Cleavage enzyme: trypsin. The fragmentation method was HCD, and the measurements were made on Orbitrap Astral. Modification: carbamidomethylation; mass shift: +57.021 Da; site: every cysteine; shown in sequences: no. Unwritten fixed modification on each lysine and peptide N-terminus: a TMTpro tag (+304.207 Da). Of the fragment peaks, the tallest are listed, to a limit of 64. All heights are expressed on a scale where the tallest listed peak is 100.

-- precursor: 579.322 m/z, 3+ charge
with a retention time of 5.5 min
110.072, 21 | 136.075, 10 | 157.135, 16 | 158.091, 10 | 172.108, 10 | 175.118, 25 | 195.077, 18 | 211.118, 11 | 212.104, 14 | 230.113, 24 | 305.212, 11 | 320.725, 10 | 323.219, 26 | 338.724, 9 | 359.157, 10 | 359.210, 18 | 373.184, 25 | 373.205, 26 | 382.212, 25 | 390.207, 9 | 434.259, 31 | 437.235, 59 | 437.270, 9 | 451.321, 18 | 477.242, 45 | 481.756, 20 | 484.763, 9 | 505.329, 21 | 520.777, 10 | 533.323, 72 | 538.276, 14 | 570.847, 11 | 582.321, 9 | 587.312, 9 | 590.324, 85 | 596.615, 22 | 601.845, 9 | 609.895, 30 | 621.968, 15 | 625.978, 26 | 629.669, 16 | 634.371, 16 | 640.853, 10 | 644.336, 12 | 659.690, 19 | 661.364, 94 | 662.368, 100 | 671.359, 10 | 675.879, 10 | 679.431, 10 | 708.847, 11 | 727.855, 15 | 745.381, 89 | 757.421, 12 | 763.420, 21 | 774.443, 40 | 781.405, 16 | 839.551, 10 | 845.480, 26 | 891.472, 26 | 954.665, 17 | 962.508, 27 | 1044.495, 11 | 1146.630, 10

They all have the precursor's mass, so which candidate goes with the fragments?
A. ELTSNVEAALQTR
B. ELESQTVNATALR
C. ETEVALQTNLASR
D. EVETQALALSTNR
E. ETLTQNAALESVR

Answer: D

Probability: 99%
Fragment matches: 175.118 is y1, 390.207 is y3, 477.242 is y4, 590.324 is y5, 661.364 is y6, 774.443 is y7, 845.480 is y8, 434.259 is b1, 533.323 is b2, 662.368 is b3, 763.420 is b4, 891.472 is b5, 962.508 is b6, 1146.630 is b8, 158.091 is y1-NH3, 373.184 is y3-NH3, 644.336 is y6-NH3, 757.421 is y7-NH3, 505.329 is a2, 634.371 is a3, 212.104 is internal-TQ-H2O, 230.113 is internal-TQ, 359.157 is internal-ETQ, 373.205 is internal-ALST, 305.212 is whole tag